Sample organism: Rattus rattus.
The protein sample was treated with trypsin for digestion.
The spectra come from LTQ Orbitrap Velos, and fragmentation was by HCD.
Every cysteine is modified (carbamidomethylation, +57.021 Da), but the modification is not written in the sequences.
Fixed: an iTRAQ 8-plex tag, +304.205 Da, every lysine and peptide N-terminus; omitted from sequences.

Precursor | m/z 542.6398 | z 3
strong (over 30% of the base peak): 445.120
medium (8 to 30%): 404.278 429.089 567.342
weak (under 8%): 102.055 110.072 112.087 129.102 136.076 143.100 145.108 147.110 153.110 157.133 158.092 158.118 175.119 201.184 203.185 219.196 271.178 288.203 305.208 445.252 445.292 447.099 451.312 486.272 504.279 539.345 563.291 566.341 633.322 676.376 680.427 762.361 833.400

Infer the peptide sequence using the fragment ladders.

The precursor, m/z 542.6398 with charge state 3+, has neutral mass 1624.898 Da.

y ions in order from the C-terminus, measured from water plus a proton (19.018):
y1 175.119: +156.101 = R
y2 288.203: +113.084 = L/I
y4 504.279: +216.076 = a gap, perhaps D + T, or E + S
y5 633.322: +129.043 = E
y6 762.361: +129.039 = E
y7 833.400: +71.039 = A
Subtract the last y ion from the whole peptide (MH+): 792.50 = a gap, not read here

b ions in order from the N-terminus, measured from a proton (1.007):
b1 404.278: +403.271 = V with the terminal +304.21
b2 567.342: +163.064 = Y
b3 680.427: +113.085 = L/I

Between the cleavages of b 680.427 and y 833.400, by the precursor mass: 113.09 = L/I

Sequence with mass gaps: VYLLAEE{216.076}LR. Any L could be I.

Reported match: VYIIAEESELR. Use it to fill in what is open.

SE weighs 216.075, for the gap of 216.076.
The peptide's calculated mass is 1624.898 Da.

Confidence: 99%
Assignments: 175.119 -> y1 +R | 288.203 -> y2 +L | 504.279 -> y4 +SE | 633.322 -> y5 +E | 762.361 -> y6 +E | 833.400 -> y7 +A | 404.278 -> b1 +V | 567.342 -> b2 +Y | 680.427 -> b3 +I | 158.092 -> y1-NH3 | 271.178 -> y2-NH3 | 486.272 -> y4-H2O | 539.345 -> a2 | 102.055 -> imm(E) | 112.087 -> imm(R-NH3) | 136.076 -> imm(Y) | 305.208 -> tag ion